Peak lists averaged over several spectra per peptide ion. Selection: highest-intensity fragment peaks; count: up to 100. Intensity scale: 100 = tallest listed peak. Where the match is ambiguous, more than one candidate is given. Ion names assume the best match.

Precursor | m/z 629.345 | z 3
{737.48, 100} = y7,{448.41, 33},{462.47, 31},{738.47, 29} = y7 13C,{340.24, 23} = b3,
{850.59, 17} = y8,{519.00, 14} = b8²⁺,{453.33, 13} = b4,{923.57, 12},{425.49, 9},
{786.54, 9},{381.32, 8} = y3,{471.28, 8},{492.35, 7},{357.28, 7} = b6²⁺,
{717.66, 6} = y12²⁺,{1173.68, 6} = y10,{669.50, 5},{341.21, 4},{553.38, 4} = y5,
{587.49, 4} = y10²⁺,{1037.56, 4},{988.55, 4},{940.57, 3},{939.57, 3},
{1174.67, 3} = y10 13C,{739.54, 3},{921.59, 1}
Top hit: IPELIFWHIPSTAYAK
Assignment confidence: almost certain, 99%
Alternatives: none found
Molecular formula: C93H136N20O22 | Intensity explained: 63%

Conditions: The sample is from Zea mays. Fragmentation technique: HCD. The fragment scans are low resolution (about ±0.5 m/z).